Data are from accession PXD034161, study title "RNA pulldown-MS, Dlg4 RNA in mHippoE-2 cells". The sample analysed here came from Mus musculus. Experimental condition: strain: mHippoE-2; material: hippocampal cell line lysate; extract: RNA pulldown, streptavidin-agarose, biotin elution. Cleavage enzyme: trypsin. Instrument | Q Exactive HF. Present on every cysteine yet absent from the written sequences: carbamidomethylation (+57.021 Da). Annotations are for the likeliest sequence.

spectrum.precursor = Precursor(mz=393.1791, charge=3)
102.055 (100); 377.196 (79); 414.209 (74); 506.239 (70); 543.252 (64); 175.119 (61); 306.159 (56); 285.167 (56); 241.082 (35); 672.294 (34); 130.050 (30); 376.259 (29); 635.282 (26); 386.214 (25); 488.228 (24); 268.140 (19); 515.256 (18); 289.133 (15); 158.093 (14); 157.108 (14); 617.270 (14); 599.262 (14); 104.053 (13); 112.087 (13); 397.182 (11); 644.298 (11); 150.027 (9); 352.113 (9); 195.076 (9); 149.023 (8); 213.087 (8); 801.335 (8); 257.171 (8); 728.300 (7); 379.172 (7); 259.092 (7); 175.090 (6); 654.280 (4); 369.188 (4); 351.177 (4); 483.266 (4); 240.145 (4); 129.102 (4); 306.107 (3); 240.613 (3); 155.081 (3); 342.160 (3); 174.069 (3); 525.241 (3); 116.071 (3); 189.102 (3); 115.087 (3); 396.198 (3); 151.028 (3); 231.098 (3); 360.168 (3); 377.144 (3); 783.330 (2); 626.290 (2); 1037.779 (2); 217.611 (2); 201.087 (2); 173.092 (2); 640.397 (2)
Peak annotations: y1 at 175.119 | y2 at 306.159 | y3 at 377.196 | y3++ at 189.102 | y4 at 506.239 | y5 at 635.282 | b2 at 285.167 | b3 at 414.209 | b4 at 543.252 | b5 at 672.294 | b6 at 801.335 | y1-H2O at 157.108 | y1-NH3 at 158.093 | y2-NH3 at 289.133 | y3-NH3 at 360.168 | y4-H2O at 488.228 | y5-H2O at 617.270 | b2-NH3 at 268.140 | b3-H2O at 396.198 | b3-NH3 at 397.182 | b4-H2O at 525.241 | b5-H2O at 654.280 | b6-H2O at 783.330 | a2 at 257.171 | a3 at 386.214 | a4 at 515.256 | a5 at 644.298 | int(EA-CO) at 173.092 | int(EA) at 201.087 | int(EE-CO) at 231.098 | int(EE-H2O) at 241.082 | int(EE) at 259.092 | E immonium at 102.055 | M immonium at 104.053 | R-NH3 immonium at 112.087
ID: RQEEEEAMR
Chance of being right: 99%
Modified residues: none; Formula: C45H76N16O19S; Theoretical neutral mass: 1176.5193 Da; Share of listed intensity explained: 82%; From protein: YTH domain-containing family protein 3 (Ythdf3, Q8BYK6); Species: Mus musculus; Residues the ladder does not order: R1-Q2